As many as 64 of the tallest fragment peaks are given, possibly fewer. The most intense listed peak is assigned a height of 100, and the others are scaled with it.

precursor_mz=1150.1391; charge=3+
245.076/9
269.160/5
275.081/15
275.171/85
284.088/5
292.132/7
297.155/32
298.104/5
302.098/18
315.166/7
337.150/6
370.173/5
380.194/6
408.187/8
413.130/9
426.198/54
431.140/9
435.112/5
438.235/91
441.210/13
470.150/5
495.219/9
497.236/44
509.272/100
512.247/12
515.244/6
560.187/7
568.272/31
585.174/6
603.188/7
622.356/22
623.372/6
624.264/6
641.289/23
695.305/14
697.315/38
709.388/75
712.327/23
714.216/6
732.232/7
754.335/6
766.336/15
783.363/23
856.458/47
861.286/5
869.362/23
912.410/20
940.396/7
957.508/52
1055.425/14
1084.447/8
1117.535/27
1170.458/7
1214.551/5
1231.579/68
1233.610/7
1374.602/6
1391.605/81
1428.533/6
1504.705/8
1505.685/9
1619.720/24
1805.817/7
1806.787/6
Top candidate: (+57.02)-ASPGAAEAAEGDADDEEGEDLC(+57.02)NC(+57.02)TFSLAYGAK (35%)
Measured neutral mass: 3447.395 Da
Fragment matches: 509.272 (y5); 438.235 (y4); 275.171 (y3); 1391.605 (y12); 709.388 (y7); 1231.579 (y11); 426.198 (internal PGAAE); 957.508 (y9); 856.458 (y8); 497.236 (internal PGAAEA); 297.155 (internal PGAA); 1117.535 (y10); 1619.720 (y14); 641.289 (b7); 712.327 (b8); 783.363 (b9); 622.356 (y6); 912.410 (b10); 302.098 (internal EGD); 275.081 (internal C(+57.02)N); 441.210 (b5); 512.247 (b6); 431.140 (internal ADDE); 245.076 (internal DE); 1504.705 (y13); 1084.447 (b12); 370.173 (b4); 284.088 (internal EGD-H2O); 435.112 (internal C(+57.02)NC(+57.02)); 1214.551 (y11-NH3)

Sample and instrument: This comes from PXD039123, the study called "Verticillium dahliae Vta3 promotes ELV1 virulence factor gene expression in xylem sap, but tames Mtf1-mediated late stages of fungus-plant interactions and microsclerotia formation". The origin of the sample is Verticillium dahliae JR2. Sample details: strain: JR2; material: mycelium; medium: potato dextrose medium; time: 5 days growth; extract: GFP-Trap pull-down eluate. Cleavage enzyme: trypsin. Spectra were acquired on Q Exactive HF. The software merged each recognised isotope cluster into one peak at charge 1.